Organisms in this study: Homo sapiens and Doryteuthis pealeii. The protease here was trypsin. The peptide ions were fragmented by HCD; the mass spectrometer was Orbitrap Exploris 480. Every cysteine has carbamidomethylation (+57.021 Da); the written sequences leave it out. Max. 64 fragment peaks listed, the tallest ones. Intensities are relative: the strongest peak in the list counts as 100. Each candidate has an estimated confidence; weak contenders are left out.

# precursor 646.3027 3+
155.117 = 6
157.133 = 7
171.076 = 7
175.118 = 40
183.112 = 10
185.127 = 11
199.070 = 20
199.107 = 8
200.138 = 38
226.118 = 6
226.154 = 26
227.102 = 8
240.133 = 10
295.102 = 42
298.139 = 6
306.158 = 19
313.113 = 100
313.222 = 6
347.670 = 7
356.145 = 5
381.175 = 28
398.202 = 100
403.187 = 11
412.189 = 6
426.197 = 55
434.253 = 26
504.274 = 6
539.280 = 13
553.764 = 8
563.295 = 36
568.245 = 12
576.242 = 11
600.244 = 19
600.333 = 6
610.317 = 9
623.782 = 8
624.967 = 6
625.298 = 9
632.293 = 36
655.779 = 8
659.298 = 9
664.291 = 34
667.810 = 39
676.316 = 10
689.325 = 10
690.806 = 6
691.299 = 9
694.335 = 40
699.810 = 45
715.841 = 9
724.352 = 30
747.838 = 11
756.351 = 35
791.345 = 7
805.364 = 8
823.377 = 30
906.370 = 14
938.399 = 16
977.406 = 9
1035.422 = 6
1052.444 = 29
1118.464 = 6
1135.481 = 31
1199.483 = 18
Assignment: (pyro)-QSNILAKM(ox)NDEMEKMR
Match confidence: high, 99%
Elemental formula: C78H133N23O28S3; Calculated monoisotopic mass: 1935.8853 Da; Precursor mass error: +0.5 ppm; Backbone bonds with an ion: 14 of 15; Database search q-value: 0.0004; Measured neutral mass: 1935.886 Da; Stretches of unproven order: Q1-S2
Assigned peaks: y1 (175.118), y2 (306.158), y3 (434.253), y4 (563.295), y5 (694.335), y5(2+) (347.670), y6 (823.377), y6(2+) (412.189), y7 (938.399), y8 (1052.444), y9 (1199.483), y9(2+) (600.244), y10(2+) (664.291), y11(2+) (699.810), y12(2+) (756.351), b2 (199.070), b3 (313.113), b4 (426.197), b5 (539.280), b6 (610.317), y6-18 (805.364), y6-18(2+) (403.187), y8-17 (1035.422), y9-64 (1135.481), y9-64(2+) (568.245), y10-64(2+) (632.293), y10-17(2+) (655.779), y11-64(2+) (667.810), y11-18(2+) (690.806), y11-17(2+) (691.299), y12-64(2+) (724.352), y12-17(2+) (747.838), b3-18 (295.102), a2 (171.076), a4 (398.202), precursor-64(3+) (624.967), LA-28 internal (157.133), LA internal (185.127), AK internal (200.138), LAK internal (313.222), precursor-64(3+)+i (625.298)